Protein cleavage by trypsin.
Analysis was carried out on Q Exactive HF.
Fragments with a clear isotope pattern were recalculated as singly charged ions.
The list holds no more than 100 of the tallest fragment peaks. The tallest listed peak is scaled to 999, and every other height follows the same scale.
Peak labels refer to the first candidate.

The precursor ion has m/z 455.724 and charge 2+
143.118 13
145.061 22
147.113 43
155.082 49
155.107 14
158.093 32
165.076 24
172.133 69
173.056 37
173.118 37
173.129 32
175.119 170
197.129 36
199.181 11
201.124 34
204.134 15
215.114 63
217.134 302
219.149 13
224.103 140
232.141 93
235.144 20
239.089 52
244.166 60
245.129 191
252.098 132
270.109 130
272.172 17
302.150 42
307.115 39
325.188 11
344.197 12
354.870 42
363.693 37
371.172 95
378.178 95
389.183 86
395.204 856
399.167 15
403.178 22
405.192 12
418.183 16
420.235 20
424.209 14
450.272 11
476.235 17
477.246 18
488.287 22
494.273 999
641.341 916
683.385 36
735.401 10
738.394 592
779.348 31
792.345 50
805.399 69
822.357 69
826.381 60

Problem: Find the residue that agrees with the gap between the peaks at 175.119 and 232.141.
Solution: The gap amounts to 57.022; the matching residue is glycine (G) at residue mass 57.021.

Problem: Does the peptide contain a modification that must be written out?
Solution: The answer is no.

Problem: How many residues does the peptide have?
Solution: The peptide has 8 residues.

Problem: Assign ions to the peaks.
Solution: 175.119: y1 | 232.141: y2 | 395.204: y3 | 494.273: y4 | 641.341: y5 | 738.394: y6 | 173.056: b2 | 270.109: b3 | 158.093: y1-NH3 | 215.114: y2-NH3 | 378.178: y3-NH3 | 477.246: y4-NH3 | 252.098: b3-H2O | 399.167: b4-H2O | 145.061: a2 | 155.082: int GP | 217.134: int PF-CO | 245.129: int PF | 302.150: int GPF | 344.197: int PFV

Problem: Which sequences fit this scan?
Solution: DGPFVYGR (confidence 0.99)

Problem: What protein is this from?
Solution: Dimethyladenosine transferase 1, mitochondrial (Tfb1m, Q8JZM0), residues 162 to 169.

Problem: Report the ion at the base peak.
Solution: What appears at m/z 494.273 is y4, namely the last 4 residues (VYGR), charge 1+.